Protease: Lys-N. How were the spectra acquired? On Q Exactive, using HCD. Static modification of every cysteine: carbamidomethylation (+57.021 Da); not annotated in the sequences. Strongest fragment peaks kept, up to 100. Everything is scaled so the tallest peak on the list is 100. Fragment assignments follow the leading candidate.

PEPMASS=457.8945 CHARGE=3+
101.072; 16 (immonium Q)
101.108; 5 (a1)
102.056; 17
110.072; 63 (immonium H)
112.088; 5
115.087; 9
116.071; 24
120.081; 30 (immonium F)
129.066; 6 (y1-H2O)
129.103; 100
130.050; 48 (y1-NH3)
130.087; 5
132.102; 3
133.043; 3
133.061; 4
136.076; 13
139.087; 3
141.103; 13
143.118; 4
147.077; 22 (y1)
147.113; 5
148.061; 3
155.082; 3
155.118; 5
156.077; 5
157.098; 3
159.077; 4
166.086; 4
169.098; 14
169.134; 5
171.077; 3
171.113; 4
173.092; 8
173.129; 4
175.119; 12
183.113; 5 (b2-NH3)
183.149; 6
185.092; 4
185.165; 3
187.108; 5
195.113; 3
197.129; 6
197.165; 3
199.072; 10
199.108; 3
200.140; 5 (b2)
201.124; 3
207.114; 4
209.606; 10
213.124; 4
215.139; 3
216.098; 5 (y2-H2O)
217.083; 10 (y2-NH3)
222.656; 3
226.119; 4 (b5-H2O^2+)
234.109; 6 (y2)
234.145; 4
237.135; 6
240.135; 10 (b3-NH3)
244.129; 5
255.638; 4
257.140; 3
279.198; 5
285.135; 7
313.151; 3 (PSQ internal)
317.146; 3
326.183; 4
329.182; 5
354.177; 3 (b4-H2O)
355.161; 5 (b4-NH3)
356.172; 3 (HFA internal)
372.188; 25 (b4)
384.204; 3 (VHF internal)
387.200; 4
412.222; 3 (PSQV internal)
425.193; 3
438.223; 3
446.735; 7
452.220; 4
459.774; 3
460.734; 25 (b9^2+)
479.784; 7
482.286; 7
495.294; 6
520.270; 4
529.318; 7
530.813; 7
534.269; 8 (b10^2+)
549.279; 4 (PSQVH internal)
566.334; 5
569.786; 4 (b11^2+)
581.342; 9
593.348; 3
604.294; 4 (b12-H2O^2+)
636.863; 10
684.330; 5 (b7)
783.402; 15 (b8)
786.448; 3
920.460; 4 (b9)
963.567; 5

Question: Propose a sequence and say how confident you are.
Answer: KAGDPSQVHFASQ
Estimated confidence: confident
Could also be: none

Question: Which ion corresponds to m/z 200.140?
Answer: m/z 200.140: b2, the first 2 residues (KA), charge 1+.